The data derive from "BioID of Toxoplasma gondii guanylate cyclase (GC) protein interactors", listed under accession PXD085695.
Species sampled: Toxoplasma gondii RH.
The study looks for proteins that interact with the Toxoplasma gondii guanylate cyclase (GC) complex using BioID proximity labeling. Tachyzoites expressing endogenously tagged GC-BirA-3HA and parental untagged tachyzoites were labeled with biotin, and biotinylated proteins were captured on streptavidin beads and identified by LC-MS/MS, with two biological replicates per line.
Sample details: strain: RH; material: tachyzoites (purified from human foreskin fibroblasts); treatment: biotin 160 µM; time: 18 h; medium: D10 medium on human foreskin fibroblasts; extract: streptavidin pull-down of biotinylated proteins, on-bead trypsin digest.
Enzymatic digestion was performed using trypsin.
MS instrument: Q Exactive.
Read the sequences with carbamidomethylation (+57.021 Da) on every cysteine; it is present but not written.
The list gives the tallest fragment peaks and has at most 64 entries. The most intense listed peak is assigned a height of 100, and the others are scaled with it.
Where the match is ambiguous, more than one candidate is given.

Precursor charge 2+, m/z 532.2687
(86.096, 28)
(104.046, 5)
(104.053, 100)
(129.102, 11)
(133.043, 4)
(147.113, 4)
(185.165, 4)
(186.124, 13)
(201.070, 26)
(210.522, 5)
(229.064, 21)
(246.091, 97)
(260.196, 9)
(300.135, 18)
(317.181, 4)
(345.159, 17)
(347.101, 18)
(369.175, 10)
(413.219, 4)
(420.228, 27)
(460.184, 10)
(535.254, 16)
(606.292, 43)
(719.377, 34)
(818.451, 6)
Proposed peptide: MNVLADCLK
Reliability: 0.99
Formula: C44H78N12O14S2; Monoisotopic mass: 1062.5202 Da; Precursor error: +2.5 ppm; Cleavages seen: 7 of 8; Neutral mass: 1062.523 Da; Stretches of unproven order: M1-N2
Explained peaks:
* 86.096 = immonium L/I
* 104.053 = immonium M
* 129.102 = y1-H2O+
* 133.043 = immonium C(cam)
* 147.113 = y1+
* 229.064 = b2-NH3+
* 246.091 = b2+
* 260.196 = y2+
* 345.159 = b3+
* 347.101 = int ADC
* 420.228 = y3+
* 460.184 = int LADC
* 535.254 = y4+
* 606.292 = y5+
* 719.377 = y6+
* 818.451 = y7+